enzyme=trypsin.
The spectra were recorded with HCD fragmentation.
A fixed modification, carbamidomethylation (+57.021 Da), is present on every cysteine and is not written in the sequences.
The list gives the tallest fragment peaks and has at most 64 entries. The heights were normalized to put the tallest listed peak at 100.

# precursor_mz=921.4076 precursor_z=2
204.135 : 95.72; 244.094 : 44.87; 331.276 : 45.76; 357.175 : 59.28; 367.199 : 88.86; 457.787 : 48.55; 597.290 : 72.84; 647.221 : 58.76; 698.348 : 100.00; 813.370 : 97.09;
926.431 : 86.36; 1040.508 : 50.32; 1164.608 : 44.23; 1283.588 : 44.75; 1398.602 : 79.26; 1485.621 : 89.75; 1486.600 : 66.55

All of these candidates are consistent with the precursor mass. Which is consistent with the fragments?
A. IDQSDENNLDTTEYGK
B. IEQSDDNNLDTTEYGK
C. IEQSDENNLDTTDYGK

A - IDQSDENNLDTTEYGK. Series b and y, matched ions: 11 for A, 7 for B and 2 for C.

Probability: 99%
Peak identities: 698.348: y(6), 813.370: y(7), 204.135: y(2), 1485.621: y(13), 367.199: y(3), 926.431: y(8), 1398.602: y(12), 597.290: y(5), 357.175: b(3), 1040.508: y(9), 244.094: internal DQ, 1283.588: y(11)